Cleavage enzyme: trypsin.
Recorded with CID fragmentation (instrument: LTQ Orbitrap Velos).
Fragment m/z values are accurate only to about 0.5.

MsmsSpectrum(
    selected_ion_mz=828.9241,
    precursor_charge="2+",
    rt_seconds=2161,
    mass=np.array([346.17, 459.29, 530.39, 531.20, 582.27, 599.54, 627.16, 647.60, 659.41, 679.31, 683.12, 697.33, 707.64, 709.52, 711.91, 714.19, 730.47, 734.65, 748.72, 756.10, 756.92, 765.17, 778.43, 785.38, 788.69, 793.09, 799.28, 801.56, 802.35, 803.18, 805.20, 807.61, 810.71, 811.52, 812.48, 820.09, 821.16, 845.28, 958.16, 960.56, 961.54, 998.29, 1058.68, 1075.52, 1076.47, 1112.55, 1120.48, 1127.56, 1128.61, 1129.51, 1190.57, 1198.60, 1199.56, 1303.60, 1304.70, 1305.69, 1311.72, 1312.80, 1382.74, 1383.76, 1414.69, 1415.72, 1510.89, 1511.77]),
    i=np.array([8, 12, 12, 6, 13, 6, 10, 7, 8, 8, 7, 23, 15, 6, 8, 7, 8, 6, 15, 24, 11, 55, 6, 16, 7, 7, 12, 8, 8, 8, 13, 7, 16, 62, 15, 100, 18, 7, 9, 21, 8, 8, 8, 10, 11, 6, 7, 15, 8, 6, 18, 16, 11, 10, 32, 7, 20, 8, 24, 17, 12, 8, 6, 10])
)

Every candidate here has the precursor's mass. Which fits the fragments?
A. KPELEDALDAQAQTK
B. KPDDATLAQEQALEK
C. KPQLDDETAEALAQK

Answer: C

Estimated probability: 99%
Explained peaks: [(820.09, "precursor-H2O++"), (765.17, "y14++"), (756.10, "b14++ or y14-H2O++"), (1382.74, "b13"), (697.33, "b6"), (960.56, "y9"), (1311.72, "b12"), (1190.57, "y11"), (1383.76, "b13 iso1"), (1198.60, "b11"), (1127.56, "b10"), (582.27, "b5"), (530.39, "y5"), (1414.69, "y13-NH3"), (459.29, "y4"), (1199.56, "b11 iso1"), (1075.52, "y10"), (1511.77, "y14-NH3"), (1303.60, "y12"), (961.54, "y9 iso1"), (659.41, "y6"), (730.47, "y7"), (1415.72, "y13-NH3 iso1"), (346.17, "y3"), (1128.61, "b10 iso1"), (679.31, "b6-H2O"), (1312.80, "b12 iso1")]